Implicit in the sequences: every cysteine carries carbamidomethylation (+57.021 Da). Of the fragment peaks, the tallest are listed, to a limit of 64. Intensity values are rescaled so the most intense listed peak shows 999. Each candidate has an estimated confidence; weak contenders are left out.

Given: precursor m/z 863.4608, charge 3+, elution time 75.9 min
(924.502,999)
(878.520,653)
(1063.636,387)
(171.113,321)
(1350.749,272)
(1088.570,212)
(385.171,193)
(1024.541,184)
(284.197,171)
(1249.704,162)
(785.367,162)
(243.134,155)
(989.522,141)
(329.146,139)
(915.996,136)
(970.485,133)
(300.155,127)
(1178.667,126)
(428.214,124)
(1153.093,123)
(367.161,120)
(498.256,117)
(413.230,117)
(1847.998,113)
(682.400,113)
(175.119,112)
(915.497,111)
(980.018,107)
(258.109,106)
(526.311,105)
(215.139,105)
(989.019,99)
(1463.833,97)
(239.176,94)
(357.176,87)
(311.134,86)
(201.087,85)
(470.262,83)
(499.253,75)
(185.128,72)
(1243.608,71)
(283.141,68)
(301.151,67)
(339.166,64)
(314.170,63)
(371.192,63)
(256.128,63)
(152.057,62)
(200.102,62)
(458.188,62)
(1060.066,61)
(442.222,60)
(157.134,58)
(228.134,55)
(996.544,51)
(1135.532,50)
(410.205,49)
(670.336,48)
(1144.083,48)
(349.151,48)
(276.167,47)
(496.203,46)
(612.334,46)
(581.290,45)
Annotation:
157.134	int(AI-CO)
171.113	b2+
175.119	y1+
185.128	int(AI)
200.102	int(GAA)
201.087	int(AE)
215.139	int(IT)
243.134	int(IE)
256.128	int(PGT)
258.109	int(EGA)
276.167	y2+
284.197	b3+
300.155	int(IEG)
301.151	int(DGK)
314.170	int(AIE)
329.146	int(EGAA)
371.192	int(AIEG)
385.171	int(EPGT)
413.230	y3+
470.262	b5+
498.256	int(PGTEI)
526.311	y4+
612.334	b7+
682.400	y6+
878.520	y8+
915.497	y18-H2O++
915.996	y18-NH3++
924.502	y18++
980.018	y19-H2O++
989.019	y19++
989.522	y19++ isotope
1024.541	y20++
1060.066	y21++
1063.636	y10+
1088.570	b23++
1144.083	y23-H2O++
1153.093	y23++
1178.667	y11+
1249.704	y12+
1350.749	y13+
1463.833	y14+
1847.998	y18+
Candidates:
  VAIEGAAEPGTEITADGKPVGVLHTR 99%
Mods: none | Monoisotopic mass: 2587.3606 Da | Mass error: -0.0 ppm | Matched intensity: 80% | Organism: Ruegeria pomeroyi | Order not shown by the fragments: V1-A2, E4-G5, P9-E12, G17-K18, P19-V20, G21-V22

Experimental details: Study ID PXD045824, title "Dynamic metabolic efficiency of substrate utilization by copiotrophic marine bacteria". The study's record names Alteromonas macleodii and Ruegeria pomeroyi DSS-3. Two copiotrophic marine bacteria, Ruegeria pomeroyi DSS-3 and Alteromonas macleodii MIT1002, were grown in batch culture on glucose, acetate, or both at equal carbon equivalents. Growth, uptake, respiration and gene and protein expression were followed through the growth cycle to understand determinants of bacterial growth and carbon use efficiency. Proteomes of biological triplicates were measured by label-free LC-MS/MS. Sample details: strain: DSS-3; material: cells; medium: glucose + acetate. Digestion protease: trypsin. Which instrument? Orbitrap Fusion.